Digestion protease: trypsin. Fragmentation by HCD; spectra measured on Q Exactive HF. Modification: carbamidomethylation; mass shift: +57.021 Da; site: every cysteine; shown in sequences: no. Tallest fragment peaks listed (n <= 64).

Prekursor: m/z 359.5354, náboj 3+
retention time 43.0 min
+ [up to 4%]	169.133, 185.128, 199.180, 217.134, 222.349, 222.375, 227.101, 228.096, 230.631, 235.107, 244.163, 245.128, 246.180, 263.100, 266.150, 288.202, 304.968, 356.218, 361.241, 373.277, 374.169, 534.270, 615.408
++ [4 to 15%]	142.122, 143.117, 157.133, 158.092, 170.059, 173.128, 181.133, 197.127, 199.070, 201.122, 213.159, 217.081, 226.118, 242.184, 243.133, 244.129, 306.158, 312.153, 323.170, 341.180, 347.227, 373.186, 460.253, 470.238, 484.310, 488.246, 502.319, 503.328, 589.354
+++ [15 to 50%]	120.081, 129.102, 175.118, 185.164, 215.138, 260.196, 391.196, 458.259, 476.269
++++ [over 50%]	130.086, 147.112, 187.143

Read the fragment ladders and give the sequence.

Precursor m/z = 359.5354, charge = 3+, neutral mass = 1075.584 Da.

y ladder as read from the C-terminus, with water plus a proton (19.018) as the base:
y1 147.112: +128.094 = K
y2 260.196: +113.084 = L/I
y3 347.227: +87.031 = S
y4 476.269: +129.042 = E
y5 589.354: +113.085 = L/I
Between the last y ion and the whole peptide (MH+): 487.24 = a stretch that the mass alone does not identify

The b ladder begins at 1.007 (a proton) and is read from the N-terminus:
b2 244.129: +243.122 = possibly D + K, or R + S
b3 391.196: +147.067 = F
b4 488.246: +97.050 = P

Putting the steps together: <243.122>FPLESLK. This is not a full sequence. Any L could be I.

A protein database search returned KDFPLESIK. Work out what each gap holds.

243.122 Da is KD, whose residues add up to 243.122.
Total: 1075.591 Da calculated, 1075.584 Da from the precursor.

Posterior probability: 0.99
Assigned peaks:
imm. F	120.081
y1-18	129.102
y1-17	130.086
y1	147.112
internal-SI-28	173.128
internal-ES-18	199.070
internal-SI	201.122
internal-LE-28	215.138
internal-ES	217.081
internal-FP-28	217.134
b2-18	226.118
b2-17	227.101
internal-DF-28	235.107
y2-18	242.184
internal-LE	243.133
b2	244.129
internal-FP	245.128
y2	260.196
internal-DF	263.100
y3	347.227
b3-18	373.186
b3-17	374.169
b3	391.196
y4-18	458.259
a4	460.253
b4-18	470.238
y4	476.269
b4	488.246
y5	589.354